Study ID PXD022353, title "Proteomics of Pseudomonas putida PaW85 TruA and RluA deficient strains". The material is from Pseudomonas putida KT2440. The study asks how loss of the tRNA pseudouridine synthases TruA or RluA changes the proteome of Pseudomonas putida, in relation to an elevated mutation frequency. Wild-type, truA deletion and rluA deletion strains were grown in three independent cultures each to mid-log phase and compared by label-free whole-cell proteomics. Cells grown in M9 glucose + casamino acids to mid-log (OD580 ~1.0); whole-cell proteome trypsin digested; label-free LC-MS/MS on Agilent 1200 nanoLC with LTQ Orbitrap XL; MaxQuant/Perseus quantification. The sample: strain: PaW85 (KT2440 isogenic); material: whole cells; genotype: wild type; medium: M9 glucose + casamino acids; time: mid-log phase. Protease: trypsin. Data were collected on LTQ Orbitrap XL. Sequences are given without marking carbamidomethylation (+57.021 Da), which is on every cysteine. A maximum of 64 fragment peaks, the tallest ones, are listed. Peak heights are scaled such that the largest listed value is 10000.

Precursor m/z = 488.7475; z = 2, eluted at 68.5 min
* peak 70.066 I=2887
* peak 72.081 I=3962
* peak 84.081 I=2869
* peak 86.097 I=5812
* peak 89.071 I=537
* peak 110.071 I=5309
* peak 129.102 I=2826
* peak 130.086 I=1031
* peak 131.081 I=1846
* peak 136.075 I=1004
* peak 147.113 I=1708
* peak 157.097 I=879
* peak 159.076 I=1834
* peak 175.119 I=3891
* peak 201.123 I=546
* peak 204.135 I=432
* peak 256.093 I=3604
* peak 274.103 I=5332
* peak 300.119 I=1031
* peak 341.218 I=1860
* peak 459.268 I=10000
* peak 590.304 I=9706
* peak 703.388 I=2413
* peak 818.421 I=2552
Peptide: ASDLMGVQR 0.99
Modifications: none; Molecular formula: C39H69N13O14S; Error: -0.3 ppm; Matched intensity: 74%; Bonds covered: 5 of 8; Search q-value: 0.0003; Protein's organism: Pseudomonas putida; Precursor neutral mass: 975.480 Da
What each peak is:
  459.268 y(4)
  590.304 y(5)
  86.097 L/I immonium
  274.103 b(3)
  72.081 V immonium
  175.119 y(1)
  256.093 b(3)-H2O
  129.102 int GV-CO
  818.421 y(7)
  703.388 y(6)
  131.081 a(2)
  159.076 b(2)
  157.097 int GV